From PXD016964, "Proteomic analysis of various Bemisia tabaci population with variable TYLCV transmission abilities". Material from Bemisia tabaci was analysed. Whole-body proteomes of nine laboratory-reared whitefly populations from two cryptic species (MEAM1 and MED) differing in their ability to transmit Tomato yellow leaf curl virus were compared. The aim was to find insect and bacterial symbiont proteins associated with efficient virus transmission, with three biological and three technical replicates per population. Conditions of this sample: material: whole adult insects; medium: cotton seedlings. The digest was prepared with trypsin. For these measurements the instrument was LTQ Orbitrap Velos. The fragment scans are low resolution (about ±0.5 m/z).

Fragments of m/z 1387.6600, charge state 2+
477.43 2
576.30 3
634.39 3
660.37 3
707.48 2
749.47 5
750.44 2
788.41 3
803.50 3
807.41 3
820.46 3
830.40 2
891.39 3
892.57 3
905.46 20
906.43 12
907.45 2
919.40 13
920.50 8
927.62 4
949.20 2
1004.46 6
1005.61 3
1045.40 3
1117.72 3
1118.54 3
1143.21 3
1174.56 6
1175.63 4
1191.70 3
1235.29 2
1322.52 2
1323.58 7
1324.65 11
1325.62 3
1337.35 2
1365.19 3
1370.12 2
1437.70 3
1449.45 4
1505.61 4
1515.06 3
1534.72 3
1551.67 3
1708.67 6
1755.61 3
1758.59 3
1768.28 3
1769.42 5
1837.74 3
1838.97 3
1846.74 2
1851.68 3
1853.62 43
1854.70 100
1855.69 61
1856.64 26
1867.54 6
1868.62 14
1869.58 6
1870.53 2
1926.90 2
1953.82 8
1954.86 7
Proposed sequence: YVEAIEDVPC[Trioxidation]GNIC[Methylthio]GLVGVDQFLVK
Chance of being right: 85%
Could also be: something unlisted (prob. 15%)
Modifications: trioxidation on C10 and methylthio (MMTS) blocking on C14; Cleavages seen: 8 of 24; Order not shown by the fragments: Y1-I5, E6-V8, P9-I13, G15-L16, G18-V19, Q21-K25
Fragment ions: y5 634.39, y6 749.47, y8 905.46, y9 1004.46, y11 1174.56, y12 1323.58, b5 576.30, b8 919.40, y7-H2O 830.40, y17-H2O 1837.74, b17-H2O 1851.68, a8 891.39, y6 iso1 750.44, y8 iso1 906.43, b8 iso1 920.50, y9 iso1 1005.61, y11 iso1 1175.63